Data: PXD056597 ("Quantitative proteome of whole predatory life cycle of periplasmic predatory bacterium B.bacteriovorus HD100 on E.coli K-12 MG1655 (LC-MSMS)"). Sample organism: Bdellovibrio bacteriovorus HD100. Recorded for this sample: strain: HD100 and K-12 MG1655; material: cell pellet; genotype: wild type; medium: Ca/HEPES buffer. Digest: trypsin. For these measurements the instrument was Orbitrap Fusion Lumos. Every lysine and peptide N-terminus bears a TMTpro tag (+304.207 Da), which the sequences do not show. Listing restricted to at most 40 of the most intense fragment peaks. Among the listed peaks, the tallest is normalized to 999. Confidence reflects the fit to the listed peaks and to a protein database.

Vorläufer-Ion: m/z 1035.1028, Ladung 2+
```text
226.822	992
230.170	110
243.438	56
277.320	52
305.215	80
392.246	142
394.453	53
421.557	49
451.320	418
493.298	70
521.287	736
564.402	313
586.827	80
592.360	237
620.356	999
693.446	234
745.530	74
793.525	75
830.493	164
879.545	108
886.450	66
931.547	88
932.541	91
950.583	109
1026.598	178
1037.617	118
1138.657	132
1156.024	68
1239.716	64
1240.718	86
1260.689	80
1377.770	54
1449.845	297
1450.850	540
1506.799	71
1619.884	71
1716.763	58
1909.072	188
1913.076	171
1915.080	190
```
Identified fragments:
  451.32 y1
  564.40 y2
  693.45 y3
  879.55 y5
  950.58 y6
  1037.62 y7
  1138.66 y8
  1239.72 y9
  1449.85 y11
  392.25 b1
  521.29 b2
  620.36 b3
  830.49 b5
  931.55 b6
  493.30 a2
  592.36 a3
  1026.60 precursor-NH3++
  305.22 cleaved tag
  1240.72 y9 isotope
Peptide call: SEVPLTTSASVEIK
Match confidence: 0.99
Monoisotopic mass: 2068.1913 Da | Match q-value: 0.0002 | Source protein: ABC-type organic solvent transporter, solute-binding periplasmic protein (Bd3120, Q6MIN3) | Location: 86-99 | Species: Bdellovibrio bacteriovorus